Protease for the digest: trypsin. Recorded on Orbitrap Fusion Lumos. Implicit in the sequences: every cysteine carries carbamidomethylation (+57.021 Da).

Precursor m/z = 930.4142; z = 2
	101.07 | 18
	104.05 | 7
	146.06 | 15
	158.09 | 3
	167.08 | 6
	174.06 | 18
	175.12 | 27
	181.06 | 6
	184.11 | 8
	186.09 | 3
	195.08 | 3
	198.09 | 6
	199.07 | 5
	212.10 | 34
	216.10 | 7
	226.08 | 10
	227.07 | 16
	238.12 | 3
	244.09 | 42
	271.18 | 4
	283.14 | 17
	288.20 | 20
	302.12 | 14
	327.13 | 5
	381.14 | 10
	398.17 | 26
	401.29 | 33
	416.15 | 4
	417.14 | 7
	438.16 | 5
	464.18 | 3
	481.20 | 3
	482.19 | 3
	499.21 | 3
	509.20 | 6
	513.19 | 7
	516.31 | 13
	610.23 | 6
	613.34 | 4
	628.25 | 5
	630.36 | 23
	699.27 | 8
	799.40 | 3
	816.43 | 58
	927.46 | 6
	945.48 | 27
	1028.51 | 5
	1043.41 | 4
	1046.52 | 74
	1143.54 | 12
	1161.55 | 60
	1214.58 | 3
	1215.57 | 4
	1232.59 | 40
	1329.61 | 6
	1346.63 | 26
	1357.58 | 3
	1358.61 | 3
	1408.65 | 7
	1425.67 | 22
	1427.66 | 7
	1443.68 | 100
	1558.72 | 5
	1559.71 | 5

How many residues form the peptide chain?
15 amino acid residues.

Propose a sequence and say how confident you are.
(ac)-MQDPNADTEWNDILR (almost certain)

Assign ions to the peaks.
175.12 -> y1, 288.20 -> y2, 401.29 -> y3, 516.31 -> y4, 630.36 -> y5, 816.43 -> y6, 945.48 -> y7, 1046.52 -> y8, 1161.55 -> y9, 1232.59 -> y10, 1346.63 -> y11, 1443.68 -> y12, 1558.72 -> y13, 174.06 -> b1, 302.12 -> b2, 417.14 -> b3, 699.27 -> b6, 158.09 -> y1-NH3, 271.18 -> y2-NH3, 799.40 -> y6-NH3, 927.46 -> y7-H2O, 1028.51 -> y8-H2O, 1143.54 -> y9-H2O, 1214.58 -> y10-H2O, 1215.57 -> y10-NH3, 1329.61 -> y11-NH3, 1425.67 -> y12-H2O, 146.06 -> a1, 184.11 -> internal PN-CO, 186.09 -> internal NA, 212.10 -> internal PN, 216.10 -> internal QD-CO, 244.09 -> internal QD, 283.14 -> internal PNA, 327.13 -> internal DPN, 398.17 -> internal DPNA, 416.15 -> internal WND, 499.21 -> internal PNADT, 101.07 -> Imm-Q, 104.05 -> Imm-M

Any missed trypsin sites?
Zero missed sites.

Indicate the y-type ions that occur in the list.
y1, y2, y3, y4, y5, y6, y7, y8, y9, y10, y11, y12 and y13.